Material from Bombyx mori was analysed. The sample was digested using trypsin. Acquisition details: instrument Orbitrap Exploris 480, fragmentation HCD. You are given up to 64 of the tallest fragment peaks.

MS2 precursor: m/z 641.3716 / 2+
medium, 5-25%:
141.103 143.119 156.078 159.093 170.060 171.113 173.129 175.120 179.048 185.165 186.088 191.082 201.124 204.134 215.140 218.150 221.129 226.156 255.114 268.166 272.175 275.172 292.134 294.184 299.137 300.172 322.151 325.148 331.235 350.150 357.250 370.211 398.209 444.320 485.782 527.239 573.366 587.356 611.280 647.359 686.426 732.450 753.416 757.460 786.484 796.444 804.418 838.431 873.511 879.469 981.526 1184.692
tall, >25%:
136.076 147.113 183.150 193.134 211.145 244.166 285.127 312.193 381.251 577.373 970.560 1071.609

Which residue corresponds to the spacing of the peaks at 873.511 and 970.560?
A gap of 97.049 fits proline (P), residue mass 97.053.

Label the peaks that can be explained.
y1 147.113, y2 218.150, y3 331.235, y4 444.320, y5 573.366, y8 873.511, y9 970.560, y9 2+ 485.782, y10 1071.609, y11 1184.692, b2 211.145, b3 312.193, b8 838.431, y2-NH3 201.124, b2-H2O 193.134, b3-H2O 294.184, a2 183.150, internal-LT 215.140, internal-PSN 299.137

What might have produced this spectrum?
PLTPSNVEILAK - very likely, 90%

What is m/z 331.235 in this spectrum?
Peak at m/z 331.235, assigned y3: the last 3 residues (LAK), charge 1+.

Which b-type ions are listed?
b2, b3 and b8.

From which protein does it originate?
Yellow-fa (693000, Q2HZG5), residues 389 to 400 (shared; other genes: 2).

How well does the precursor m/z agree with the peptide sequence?
-4.2 ppm, based on a calculated m/z of 641.3743.